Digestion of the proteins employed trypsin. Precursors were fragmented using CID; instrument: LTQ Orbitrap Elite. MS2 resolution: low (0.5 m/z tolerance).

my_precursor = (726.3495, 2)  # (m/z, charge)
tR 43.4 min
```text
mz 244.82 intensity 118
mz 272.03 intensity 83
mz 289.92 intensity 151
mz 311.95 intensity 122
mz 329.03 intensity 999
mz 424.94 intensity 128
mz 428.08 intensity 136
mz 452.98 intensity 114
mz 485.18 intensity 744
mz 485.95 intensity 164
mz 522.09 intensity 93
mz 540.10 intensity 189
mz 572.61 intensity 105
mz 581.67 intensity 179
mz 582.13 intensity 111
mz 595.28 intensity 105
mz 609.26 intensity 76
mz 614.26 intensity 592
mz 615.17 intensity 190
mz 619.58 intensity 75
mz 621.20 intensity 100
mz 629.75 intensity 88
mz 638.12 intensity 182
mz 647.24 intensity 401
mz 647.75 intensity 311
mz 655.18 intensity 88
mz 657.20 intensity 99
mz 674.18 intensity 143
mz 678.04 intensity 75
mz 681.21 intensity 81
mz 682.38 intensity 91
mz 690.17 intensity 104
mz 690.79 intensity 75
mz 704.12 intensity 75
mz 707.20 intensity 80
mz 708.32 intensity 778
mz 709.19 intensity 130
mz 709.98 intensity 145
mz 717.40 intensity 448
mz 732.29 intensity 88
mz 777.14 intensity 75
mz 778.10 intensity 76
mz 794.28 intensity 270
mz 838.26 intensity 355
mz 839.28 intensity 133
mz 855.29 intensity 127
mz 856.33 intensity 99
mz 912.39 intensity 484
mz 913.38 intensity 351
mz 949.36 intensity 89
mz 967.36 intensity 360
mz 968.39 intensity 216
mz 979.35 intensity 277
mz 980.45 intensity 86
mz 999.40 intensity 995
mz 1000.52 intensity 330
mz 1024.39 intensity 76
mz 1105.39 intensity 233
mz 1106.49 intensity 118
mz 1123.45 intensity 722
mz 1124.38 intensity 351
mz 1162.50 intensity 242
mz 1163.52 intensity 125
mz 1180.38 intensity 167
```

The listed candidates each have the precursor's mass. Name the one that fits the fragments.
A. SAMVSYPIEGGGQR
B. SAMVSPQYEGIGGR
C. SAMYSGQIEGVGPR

Choose C, SAMYSGQIEGVGPR.

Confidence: 99%
Peak identities: y(3) 329.03, y(10) 999.40, y(5) 485.18, b(11) 1123.45, y(6) 614.26, y(9) 912.39, prec-H2O 2+ 717.40, y(12) 2+ 647.24, b(9) 967.36, b(8) 838.26, b(11) M+1 1124.38, y(9) M+1 913.38, y(10) M+1 1000.52, y(11) 1162.50, b(11)-H2O 1105.39, b(9) M+1 968.39, y(6) M+1 615.17, b(5) 540.10, y(11) 2+ 581.67, b(12) 1180.38, b(3) 289.92, y(4) 428.08, b(8) M+1 839.28, y(8) 855.29, y(11) M+1 1163.52, b(11)-H2O M+1 1106.49, b(4) 452.98, b(5)-H2O 522.09, b(9)-H2O 949.36, y(2) or b(3)-H2O 272.03, b(7)-H2O 707.20, b(10) 1024.39